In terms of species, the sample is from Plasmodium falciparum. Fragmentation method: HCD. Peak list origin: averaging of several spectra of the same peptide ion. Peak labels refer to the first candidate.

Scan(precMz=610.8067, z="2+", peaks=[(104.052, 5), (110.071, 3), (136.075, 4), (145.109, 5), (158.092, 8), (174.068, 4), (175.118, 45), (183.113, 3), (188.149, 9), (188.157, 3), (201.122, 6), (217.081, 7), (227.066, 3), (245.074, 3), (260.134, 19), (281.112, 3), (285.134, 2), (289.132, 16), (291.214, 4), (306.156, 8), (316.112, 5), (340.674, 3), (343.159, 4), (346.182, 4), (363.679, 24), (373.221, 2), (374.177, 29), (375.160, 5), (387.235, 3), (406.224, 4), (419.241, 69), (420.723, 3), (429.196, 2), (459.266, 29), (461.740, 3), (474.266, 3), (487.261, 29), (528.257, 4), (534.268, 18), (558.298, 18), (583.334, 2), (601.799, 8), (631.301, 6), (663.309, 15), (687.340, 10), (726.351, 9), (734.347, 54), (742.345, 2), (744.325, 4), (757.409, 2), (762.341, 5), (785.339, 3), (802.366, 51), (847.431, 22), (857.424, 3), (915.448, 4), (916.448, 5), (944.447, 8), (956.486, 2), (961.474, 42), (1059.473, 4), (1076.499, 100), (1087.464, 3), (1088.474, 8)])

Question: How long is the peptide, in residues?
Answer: Its length is 9 residues.

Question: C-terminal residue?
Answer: Arginine (R).

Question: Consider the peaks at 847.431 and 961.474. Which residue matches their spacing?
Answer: Measured gap 114.043 versus residue mass 114.043: a match to asparagine (N).

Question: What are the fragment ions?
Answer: y1+ = 175.12, y2+ = 306.16, y3+ = 419.24, y4+ = 534.27, y5+ = 663.31, y6+ = 734.35, y7+ = 847.43, y8+ = 961.47, b1+ = 260.13, b2+ = 374.18, b3+ = 487.26, b4+ = 558.30, b5+ = 687.34, b6+ = 802.37, b7+ = 915.45, y1-NH3+ = 158.09, y2-NH3+ = 289.13, y8-NH3+ = 944.45, b6-NH3+ = 785.34, a2+ = 346.18, a3+ = 459.27, precursor-H2O++ = 601.80, internal ED-CO = 217.08, internal ED-H2O = 227.07, internal ED = 245.07, internal AED = 316.11, internal LAED = 429.20, immonium M = 104.05, cleaved tag = 145.11

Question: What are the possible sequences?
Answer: (itraq4)-DNLAEDIMR (near certain)

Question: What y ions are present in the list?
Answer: y1, y2, y3, y4, y5, y6, y7 and y8.

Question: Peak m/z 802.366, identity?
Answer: The annotation at m/z 802.366 is b6+, which stands for the first 6 residues (DNLAED), charge 1+.